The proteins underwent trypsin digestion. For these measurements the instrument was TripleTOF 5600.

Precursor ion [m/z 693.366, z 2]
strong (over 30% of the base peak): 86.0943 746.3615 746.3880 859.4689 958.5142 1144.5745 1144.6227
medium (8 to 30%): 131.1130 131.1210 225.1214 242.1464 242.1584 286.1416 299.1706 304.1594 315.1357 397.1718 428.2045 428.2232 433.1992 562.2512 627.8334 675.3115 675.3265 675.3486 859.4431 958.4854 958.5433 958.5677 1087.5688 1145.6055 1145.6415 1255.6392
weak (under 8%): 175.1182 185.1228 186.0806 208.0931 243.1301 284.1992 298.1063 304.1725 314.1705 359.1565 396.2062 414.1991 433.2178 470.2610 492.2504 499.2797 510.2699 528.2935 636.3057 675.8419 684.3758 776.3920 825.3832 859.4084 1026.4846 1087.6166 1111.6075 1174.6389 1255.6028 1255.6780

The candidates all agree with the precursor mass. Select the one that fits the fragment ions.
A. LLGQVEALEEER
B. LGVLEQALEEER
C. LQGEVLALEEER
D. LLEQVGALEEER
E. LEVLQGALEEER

C, sequence LQGEVLALEEER.

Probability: 0.99
Matched peaks:
  86.0943 imm. L/I
  175.1182 y1
  225.1214 b2-NH3
  242.1464 b2
  299.1706 b3
  304.1594 y2
  314.1705 int ALE
  428.2045 b4
  433.1992 y3
  562.2512 y4
  675.3265 y5
  746.3615 y6
  859.4431 y7
  958.5142 y8
  1087.5688 y9
  1144.5745 y10
  1255.6028 y11-NH3